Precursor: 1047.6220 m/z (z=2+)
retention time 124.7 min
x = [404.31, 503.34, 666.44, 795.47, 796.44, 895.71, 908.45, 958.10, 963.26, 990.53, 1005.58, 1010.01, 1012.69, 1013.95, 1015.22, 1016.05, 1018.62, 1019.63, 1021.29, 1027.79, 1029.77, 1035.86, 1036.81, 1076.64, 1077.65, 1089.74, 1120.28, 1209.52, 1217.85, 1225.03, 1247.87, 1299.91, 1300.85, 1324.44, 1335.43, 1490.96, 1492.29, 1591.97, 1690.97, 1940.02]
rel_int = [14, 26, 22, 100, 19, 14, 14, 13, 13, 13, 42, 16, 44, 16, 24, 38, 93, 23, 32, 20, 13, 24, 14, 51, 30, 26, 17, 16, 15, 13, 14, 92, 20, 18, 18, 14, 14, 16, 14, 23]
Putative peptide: (+304.21)-VVYEPLAPVQGVSK(+304.21)
Match confidence: 90%
Other candidates: none found
Calculated mass: 2093.2382 Da
Explained intensity: 56%
Backbone bonds with an ion: 6 of 13
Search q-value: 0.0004
Source protein: Protein sidekick-1 (SDK1, Q7Z5N4)
Position in protein: 1837-1850
Neutral mass: 2093.229 Da
Fragment matches: y7 1018.62; y8 1089.74; y10 1299.91; y12 1591.97; y13 1690.97; b1 404.31; b2 503.34; b3 666.44; b4 795.47; b6 1005.58; b7 1076.64; b4 M+1 796.44; y7 M+1 1019.63; b7 M+1 1077.65; y10 M+1 1300.85

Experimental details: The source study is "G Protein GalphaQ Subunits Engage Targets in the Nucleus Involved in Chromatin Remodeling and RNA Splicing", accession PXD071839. The biological material was derived from Homo sapiens. The sample: strain: HEK293A; material: cells; extract: streptavidin pulldown of biotinylated proteins; multiplexed conditions: Galphaq(Q209L)-TurboID, Galphaq(wild type)-TurboID, TurboID-CaaX control. For digestion, trypsin was used. MS instrument: Orbitrap Fusion | fragmentation: CID. The fragment scans are low resolution (about ±0.5 m/z).